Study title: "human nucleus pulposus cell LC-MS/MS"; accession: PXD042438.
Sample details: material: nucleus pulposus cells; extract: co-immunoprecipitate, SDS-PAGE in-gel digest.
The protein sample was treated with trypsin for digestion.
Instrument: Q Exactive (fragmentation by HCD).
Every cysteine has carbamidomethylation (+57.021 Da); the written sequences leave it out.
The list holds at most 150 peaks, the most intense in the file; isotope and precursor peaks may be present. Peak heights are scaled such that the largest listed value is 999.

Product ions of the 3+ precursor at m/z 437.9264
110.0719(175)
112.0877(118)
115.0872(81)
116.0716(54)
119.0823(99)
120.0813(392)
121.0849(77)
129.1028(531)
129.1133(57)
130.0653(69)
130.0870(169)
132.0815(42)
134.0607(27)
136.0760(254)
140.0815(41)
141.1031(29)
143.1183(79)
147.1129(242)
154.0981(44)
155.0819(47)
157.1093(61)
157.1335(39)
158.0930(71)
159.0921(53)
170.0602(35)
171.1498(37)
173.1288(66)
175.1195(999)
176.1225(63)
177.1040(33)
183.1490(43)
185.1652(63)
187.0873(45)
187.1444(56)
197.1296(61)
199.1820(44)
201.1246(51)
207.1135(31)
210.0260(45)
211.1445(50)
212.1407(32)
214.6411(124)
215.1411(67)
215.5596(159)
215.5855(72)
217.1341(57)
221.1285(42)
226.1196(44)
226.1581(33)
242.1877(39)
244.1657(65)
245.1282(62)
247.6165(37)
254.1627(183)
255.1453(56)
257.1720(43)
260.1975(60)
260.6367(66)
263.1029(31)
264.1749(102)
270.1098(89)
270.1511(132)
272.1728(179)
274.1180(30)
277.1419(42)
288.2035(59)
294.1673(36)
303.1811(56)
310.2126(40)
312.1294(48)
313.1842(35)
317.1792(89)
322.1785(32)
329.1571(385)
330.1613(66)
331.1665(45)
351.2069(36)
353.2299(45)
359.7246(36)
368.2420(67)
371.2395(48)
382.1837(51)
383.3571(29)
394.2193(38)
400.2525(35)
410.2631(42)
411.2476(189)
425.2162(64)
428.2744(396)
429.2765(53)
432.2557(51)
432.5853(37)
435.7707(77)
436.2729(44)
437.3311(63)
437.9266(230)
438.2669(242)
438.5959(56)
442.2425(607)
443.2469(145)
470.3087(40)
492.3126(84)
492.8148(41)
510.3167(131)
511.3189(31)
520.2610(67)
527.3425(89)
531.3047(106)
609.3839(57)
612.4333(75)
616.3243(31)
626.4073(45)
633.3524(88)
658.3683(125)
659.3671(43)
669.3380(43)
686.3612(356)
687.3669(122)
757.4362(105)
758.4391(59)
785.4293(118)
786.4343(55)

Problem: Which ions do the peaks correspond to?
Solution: 175.1195 y1+, 442.2425 b4+, 428.2744 y3+, 120.0813 imm. F, 329.1571 b3+, 686.3612 b6+, 437.9266 prec+++, 411.2476 y3-NH3+, 254.1627 internal-PR, 443.2469 b4+ 13C, 270.1511 b5++, 510.3167 y4-NH3+, 658.3683 a6+, 214.6411 y3++, 687.3669 b6+ 13C, 785.4293 b7+, 112.0877 imm. R-NH3, 757.4362 a7+, 264.1749 y4++, 527.3425 y4+, 492.3126 y8++, 435.7707 y7++, 121.0849 imm. F 13C, 158.0930 y1-NH3+, 215.1411 y3++ 13C, 330.1613 b3+ 13C, 425.2162 b4-NH3+, 176.1225 y1+ 13C, 245.1282 internal-PF, 157.1093 y1-H2O+, 197.1296 internal-VP, 758.4391 a7+ 13C, 217.1341 internal-PF-CO, 609.3839 y5-NH3+, 129.1133 a1+, 786.4343 b7+ 13C, 429.2765 y3+ 13C, 432.2557 prec-NH3+++, 211.1445 internal-LP, 312.1294 b3-NH3+, 626.4073 y5+, 353.2299 internal-VPR, 436.2729 y7++ 13C, 183.1490 internal-LP-CO, 659.3671 a6+ 13C, 669.3380 b6-NH3+, 410.2631 y3-H2O+, 492.8148 y8++ 13C, 511.3189 y4-NH3+ 13C

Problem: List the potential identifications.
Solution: RGDLPFVVPRR
Estimated confidence: 99%
Not ruled out: none found

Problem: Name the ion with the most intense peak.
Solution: Peak at m/z 175.1195, assigned y1+: the last residue (R), charge 1+.

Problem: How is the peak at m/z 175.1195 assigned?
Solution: Ion y1+ is the peak at m/z 175.1195: the last residue (R), charge 1+.

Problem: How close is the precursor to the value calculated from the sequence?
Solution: The theoretical m/z is 437.9263, which gives an error of +0.2 ppm.